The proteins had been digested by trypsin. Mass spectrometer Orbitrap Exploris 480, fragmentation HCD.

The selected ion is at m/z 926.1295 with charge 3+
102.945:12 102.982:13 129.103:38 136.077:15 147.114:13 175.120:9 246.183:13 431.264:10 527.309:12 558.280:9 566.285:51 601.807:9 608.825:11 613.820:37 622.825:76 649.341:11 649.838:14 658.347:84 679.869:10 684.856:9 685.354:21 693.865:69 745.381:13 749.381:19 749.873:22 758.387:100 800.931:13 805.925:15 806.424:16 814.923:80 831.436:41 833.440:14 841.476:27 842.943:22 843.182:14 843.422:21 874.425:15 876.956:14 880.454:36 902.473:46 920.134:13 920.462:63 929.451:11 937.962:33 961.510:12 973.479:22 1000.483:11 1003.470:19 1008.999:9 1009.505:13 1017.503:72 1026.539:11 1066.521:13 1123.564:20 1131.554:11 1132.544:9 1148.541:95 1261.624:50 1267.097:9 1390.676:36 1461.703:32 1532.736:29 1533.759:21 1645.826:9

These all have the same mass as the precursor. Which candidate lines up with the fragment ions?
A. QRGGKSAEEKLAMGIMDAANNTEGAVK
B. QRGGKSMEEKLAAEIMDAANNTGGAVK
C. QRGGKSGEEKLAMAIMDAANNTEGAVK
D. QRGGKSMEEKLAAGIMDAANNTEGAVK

QRGGKSMEEKLAAEIMDAANNTGGAVK, listed as B. Matching the b and y ions to the spectrum gives 5 for A, 27 for B, 4 for C and 15 for D.

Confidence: 0.99
Peak annotations: 147.11 = y1; 246.18 = y2; 431.26 = y5; 831.44 = y9; 902.47 = y10; 1017.50 = y11; 1148.54 = y12; 1261.62 = y13; 1390.68 = y14; 1461.70 = y15; 1532.74 = y16; 1645.83 = y17; 527.31 = b5; 745.38 = b7; 874.43 = b8; 1003.47 = b9; 1131.55 = b10; 566.29 = b10++; 622.83 = b11++; 658.35 = b12++; 693.87 = b13++; 758.39 = b14++; 814.92 = b15++; 880.45 = b16++; 937.96 = b17++; 973.48 = b18++; 1009.00 = b19++; 129.10 = y1-H2O; 1000.48 = y11-NH3; 613.82 = b11-H2O++; 649.34 = b12-H2O++; 649.84 = b12-NH3++; 684.86 = b13-H2O++; 685.35 = b13-NH3++; 749.38 = b14-H2O++; 749.87 = b14-NH3++; 805.93 = b15-H2O++; 806.42 = b15-NH3++; 929.45 = b17-NH3++; 920.13 = parent-H2O+++; 920.46 = parent-NH3+++; 1009.51 = b19++ 13C